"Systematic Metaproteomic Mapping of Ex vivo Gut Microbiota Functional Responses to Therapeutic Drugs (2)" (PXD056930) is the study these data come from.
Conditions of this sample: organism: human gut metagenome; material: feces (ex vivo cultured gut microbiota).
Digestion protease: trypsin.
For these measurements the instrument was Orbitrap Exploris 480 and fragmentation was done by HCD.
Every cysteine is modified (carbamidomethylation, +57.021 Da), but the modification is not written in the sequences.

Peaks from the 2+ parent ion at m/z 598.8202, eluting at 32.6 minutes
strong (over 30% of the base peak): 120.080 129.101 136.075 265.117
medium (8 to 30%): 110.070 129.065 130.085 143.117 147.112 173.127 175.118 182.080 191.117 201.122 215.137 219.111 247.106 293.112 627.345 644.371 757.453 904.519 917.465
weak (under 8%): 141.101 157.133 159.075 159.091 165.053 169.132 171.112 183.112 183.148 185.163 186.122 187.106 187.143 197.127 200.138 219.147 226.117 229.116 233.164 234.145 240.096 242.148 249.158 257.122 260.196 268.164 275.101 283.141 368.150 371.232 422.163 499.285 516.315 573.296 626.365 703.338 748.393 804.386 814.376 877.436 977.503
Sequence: EYFLQQQIK (confidence 0.99)
Modified residues: none
Chemical formula: C56H85N13O16
Calculated monoisotopic mass: 1195.6237 Da
Matched intensity: 53%
Bonds covered: 6 of 8
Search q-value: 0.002
Measured neutral mass: 1195.626 Da
Order not fixed by the main ion series: E1-Y2
Identified fragments: 147.112 -> y(1) | 260.196 -> y(2) | 516.315 -> y(4) | 644.371 -> y(5) | 757.453 -> y(6) | 904.519 -> y(7) | 293.112 -> b(2) | 129.101 -> y(1)-H2O | 130.085 -> y(1)-NH3 | 371.232 -> y(3)-NH3 | 499.285 -> y(4)-NH3 | 627.345 -> y(5)-NH3 | 275.101 -> b(2)-H2O | 422.163 -> b(3)-H2O | 265.117 -> a(2) | 242.148 -> LQ internal | 257.122 -> QQ internal | 120.080 -> immonium F | 136.075 -> immonium Y